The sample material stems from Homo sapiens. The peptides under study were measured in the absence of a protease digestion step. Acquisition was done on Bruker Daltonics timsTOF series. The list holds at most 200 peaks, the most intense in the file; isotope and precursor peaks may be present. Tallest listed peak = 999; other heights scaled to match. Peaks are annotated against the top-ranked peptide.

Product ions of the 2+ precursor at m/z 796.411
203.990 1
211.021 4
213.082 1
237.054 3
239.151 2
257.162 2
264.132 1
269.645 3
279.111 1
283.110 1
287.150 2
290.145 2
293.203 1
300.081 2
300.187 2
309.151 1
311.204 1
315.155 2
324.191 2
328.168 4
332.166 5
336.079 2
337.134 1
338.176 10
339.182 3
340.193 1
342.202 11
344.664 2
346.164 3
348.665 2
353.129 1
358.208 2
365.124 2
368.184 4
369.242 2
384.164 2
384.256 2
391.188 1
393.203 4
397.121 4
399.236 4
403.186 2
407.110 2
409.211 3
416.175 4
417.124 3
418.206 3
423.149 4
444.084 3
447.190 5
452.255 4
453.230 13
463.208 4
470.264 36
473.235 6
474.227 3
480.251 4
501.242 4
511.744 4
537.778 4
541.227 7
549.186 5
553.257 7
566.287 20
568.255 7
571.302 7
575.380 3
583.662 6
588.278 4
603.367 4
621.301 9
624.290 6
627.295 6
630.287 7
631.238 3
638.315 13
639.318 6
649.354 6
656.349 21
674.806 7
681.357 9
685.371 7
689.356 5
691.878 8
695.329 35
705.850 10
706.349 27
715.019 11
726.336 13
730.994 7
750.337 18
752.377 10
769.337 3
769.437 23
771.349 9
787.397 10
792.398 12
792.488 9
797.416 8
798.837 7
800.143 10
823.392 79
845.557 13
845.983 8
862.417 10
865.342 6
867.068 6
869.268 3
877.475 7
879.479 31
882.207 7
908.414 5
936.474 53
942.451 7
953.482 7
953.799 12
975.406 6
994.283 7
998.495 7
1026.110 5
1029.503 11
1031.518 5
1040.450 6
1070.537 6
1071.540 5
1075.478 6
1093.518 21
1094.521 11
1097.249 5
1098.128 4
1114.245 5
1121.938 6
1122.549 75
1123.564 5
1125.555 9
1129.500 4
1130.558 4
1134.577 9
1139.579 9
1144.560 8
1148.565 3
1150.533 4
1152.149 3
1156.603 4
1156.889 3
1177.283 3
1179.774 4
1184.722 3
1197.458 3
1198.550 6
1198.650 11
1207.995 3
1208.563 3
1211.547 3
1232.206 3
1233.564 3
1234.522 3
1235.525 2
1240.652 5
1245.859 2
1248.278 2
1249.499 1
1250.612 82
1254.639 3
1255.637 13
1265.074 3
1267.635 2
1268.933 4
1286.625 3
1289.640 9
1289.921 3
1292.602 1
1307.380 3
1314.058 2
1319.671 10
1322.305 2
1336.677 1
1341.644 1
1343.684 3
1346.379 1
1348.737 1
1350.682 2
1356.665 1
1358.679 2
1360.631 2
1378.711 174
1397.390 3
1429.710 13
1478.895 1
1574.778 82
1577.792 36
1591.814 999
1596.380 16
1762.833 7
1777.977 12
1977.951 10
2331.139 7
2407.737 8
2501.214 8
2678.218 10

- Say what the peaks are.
  338.176	y2 +RY
566.287	y4 +ID
695.329	y5 +E
823.392	y6 +Q
936.474	y7 +L
1122.549	y8 +W
1250.612	y9 +Q
1378.711	y10 +K
342.202	b3 +NVK
470.264	b4 +Q
656.349	b5 +W
769.437	b6 +L
1254.639	b10
403.186	y6-H2O++
553.257	y8-NH3++
1233.564	y9-NH3
681.357	y10-NH3++
324.191	b3-H2O
452.255	b4-H2O
453.230	b4-NH3
879.479	b7-H2O
787.397	p-H2O++
1591.814	p
339.182	y2 13C
1123.564	y8 13C

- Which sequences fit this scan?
  NVKQWLQEIDRY, 99%

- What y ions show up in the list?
  y2, y4, y5, y6, y7, y8, y9 and y10.

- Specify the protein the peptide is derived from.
  Ras-related protein Rab-1A (RAB1A, P62820), residues 101 to 112 (other genes whose proteins hold it: 1).

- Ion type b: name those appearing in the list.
  b3, b4, b5, b6 and b10.